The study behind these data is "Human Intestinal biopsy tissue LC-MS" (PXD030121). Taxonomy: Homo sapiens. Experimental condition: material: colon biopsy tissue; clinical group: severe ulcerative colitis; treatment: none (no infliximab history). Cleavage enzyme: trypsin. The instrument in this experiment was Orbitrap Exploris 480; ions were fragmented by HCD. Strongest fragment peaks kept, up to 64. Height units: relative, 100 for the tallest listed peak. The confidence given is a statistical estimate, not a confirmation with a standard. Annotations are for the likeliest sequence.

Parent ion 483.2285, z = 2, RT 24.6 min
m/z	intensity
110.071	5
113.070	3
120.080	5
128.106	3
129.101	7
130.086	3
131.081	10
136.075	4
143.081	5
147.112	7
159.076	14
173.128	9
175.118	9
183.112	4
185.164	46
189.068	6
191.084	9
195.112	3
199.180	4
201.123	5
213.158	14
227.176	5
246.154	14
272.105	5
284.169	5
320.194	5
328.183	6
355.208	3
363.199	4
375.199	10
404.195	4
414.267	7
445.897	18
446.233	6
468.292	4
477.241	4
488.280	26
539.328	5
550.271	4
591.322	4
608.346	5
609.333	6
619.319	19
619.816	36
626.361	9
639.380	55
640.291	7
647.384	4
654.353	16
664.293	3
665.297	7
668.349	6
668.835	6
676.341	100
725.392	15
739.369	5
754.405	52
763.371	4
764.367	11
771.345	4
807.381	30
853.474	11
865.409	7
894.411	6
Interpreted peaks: 175.118 (y1) | 246.154 (y2) | 375.199 (y3) | 488.280 (y4) | 619.319 (y5) | 676.341 (y6) | 807.381 (y7) | 404.195 (y7^2+) | 894.411 (y8) | 159.076 (b2) | 272.105 (b3-H2O) | 131.081 (a2)
Candidate: ASMGMLEAR
P(correct): 0.99
PTMs: none; Calculated mass: 964.4470 Da; Explained intensity: 33%; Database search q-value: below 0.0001; Neutral mass: 964.442 Da